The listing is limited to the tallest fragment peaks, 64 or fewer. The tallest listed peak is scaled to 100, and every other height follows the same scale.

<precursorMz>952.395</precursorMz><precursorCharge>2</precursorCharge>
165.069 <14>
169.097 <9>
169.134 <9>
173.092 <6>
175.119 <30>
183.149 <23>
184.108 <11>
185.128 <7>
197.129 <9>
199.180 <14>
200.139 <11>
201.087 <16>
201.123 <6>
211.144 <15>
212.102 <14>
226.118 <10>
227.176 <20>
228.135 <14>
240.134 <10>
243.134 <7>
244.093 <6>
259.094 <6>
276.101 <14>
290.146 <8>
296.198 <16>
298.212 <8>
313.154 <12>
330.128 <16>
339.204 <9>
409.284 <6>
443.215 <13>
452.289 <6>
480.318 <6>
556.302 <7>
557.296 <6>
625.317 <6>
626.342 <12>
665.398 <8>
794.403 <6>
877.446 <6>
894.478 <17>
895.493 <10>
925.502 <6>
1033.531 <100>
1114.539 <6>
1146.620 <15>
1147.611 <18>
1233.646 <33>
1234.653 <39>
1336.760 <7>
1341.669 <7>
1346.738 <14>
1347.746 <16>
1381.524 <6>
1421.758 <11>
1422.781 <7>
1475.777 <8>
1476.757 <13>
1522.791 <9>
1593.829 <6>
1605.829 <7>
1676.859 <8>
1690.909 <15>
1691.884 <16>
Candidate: M[+15.9949]QEEGDFDHFEPIFF [very low]
Observed mass: 1902.775 Da
Peak labels:
  212.102 b2-CH4SO
  276.101 b2
  313.154 y2
  1381.524 b11

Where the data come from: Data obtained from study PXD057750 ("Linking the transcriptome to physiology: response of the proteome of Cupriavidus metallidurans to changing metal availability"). Taxon: Cupriavidus metallidurans CH34. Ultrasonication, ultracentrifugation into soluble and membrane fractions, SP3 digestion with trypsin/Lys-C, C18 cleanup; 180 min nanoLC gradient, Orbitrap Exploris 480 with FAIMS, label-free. Sample details: medium: Tris-buffered mineral salt medium with sodium gluconate. The peptides come from proteins digested with trypsin. The peptide ions were fragmented by HCD; the mass spectrometer was Orbitrap Exploris 480.